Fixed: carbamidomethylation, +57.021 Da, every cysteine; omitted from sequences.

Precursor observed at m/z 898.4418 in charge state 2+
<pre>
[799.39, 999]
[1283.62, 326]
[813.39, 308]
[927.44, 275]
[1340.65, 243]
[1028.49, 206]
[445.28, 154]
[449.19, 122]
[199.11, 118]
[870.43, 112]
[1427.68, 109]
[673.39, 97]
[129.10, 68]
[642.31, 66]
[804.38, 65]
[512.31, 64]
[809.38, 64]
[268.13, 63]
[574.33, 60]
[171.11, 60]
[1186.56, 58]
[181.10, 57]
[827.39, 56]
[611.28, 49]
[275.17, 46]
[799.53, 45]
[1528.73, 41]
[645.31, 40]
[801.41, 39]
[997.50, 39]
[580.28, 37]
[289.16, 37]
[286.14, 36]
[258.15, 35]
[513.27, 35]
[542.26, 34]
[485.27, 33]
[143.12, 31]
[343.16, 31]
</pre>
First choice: GLPTSGPGTTGAPGPVCGGR 99%
Share of listed intensity explained: 81%
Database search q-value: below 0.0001
Organism: Paracoccus denitrificans
Marked peaks: 289.16 [y3], 449.19 [y4], 645.31 [y6], 799.39 [y8], 870.43 [y9], 927.44 [y10], 1028.49 [y11], 1186.56 [y13], 1283.62 [y14], 642.31 [y14²⁺], 1340.65 [y15], 1427.68 [y16], 1528.73 [y17], 813.39 [y18²⁺], 171.11 [b2], 513.27 [b6], 997.50 [b12], 804.38 [y18-H2O²⁺], 143.12 [a2], 485.27 [a6], 181.10 [PT-H2O internal], 199.11 [PT internal], 268.13 [PTS-H2O internal], 286.14 [PTS internal], 343.16 [PTSG internal]

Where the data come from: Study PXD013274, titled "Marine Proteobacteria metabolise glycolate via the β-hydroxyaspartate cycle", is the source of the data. The sample was taken from Paracoccus denitrificans PD1222. Recorded for this sample: strain: PD1222; material: cells; time: mid-exponential phase; extract: SDS lysate, tryptic peptides (SP3). Enzymatic digestion was performed using trypsin. Instrument | Q Exactive.